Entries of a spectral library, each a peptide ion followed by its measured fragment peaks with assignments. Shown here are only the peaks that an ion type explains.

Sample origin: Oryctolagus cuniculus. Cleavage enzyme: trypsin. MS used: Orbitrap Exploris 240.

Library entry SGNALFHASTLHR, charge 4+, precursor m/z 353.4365
{110.07, 100} "immonium H"
{112.09, 13} "immonium R-NH3"
{117.07, 20} "a2+"
{120.08, 98} "immonium F"
{127.05, 14} "b2-H2O+"
{145.06, 14} "b2+"
{158.09, 26} "y1-NH3+"
{175.12, 85} "y1+"
{312.18, 19} "y2+"
{411.22, 23} "y7++"
{613.34, 24} "y5+"
{684.38, 52} "y6+"
{821.44, 9} "y7+"
P(correct): 99%

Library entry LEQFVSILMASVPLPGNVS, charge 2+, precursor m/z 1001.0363
{120.08, 22} "immonium F"
{243.13, 8} "b2+"
{269.12, 43} "internal-PGN"
{284.16, 21} "internal-SVP"
{368.19, 48} "internal-PGNV"
{371.19, 17} "b3+"
{397.25, 9} "internal-SVPL"
{456.21, 11} "y5-NH3+"
{473.24, 100} "y5+"
{518.26, 10} "b4+"
{586.32, 7} "y6+"
{617.33, 7} "b5+"
{683.37, 32} "y7+"
{686.35, 8} "b6-H2O+"
{799.44, 12} "b7-H2O+"
{817.45, 8} "b7+"
{930.52, 7} "b8+"
P(correct): 99%

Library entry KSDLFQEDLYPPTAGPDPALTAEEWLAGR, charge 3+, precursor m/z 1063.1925
{120.08, 35} "immonium F"
{136.08, 34} "immonium Y"
{159.09, 13} "immonium W"
{175.12, 28} "y1+"
{232.14, 21} "y2+"
{296.16, 13} "b5++"
{600.30, 14} "y11-NH3++"
{657.35, 21} "y12++"
{731.39, 16} "y6+"
{860.43, 14} "y7+"
{931.47, 23} "y8+"
{963.45, 17} "b8+"
{974.99, 82} "y19++"
{1032.51, 52} "y9+"
{1076.53, 19} "b9+"
{1145.59, 35} "y10+"
{1211.60, 13} "a10+"
{1216.63, 13} "y11+"
{1239.60, 70} "b10+"
{1313.69, 100} "y12+"
{1525.78, 19} "y14+"
{1582.79, 20} "y15+"
P(correct): 99%

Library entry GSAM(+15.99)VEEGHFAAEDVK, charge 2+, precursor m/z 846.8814
{110.07, 28} "immonium H"
{129.10, 76} "y1-H2O+"
{130.09, 57} "y1-NH3+"
{147.11, 97} "y1+"
{198.09, 76} "b3-H2O+"
{201.09, 12} "internal-AE"
{216.10, 47} "b3+"
{219.08, 17} "internal-AM(+15.99)"
{219.12, 17} "internal-M(+15.99)V-CO"
{246.18, 100} "y2+"
{247.11, 12} "internal-M(+15.99)V"
{299.14, 26} "b4-CH4SO+"
{345.12, 35} "b4-H2O+"
{361.21, 23} "y3+"
{363.13, 51} "b4+"
{398.21, 25} "b5-CH4SO+"
{434.21, 13} "a5+"
{462.21, 13} "b5+"
{490.25, 23} "y4+"
{561.29, 35} "y5+"
{632.33, 44} "y6+"
{779.40, 53} "y7+"
{916.45, 26} "y8+"
{973.48, 54} "y9+"
{1061.45, 13} "b10+"
{1068.48, 18} "b11-CH4SO+"
{1084.52, 16} "y10-H2O+"
{1102.52, 44} "y10+"
{1213.55, 20} "y11-H2O+"
{1231.56, 76} "y11+"
{1330.64, 43} "y12+"
{1447.60, 19} "b14+"
P(correct): 99%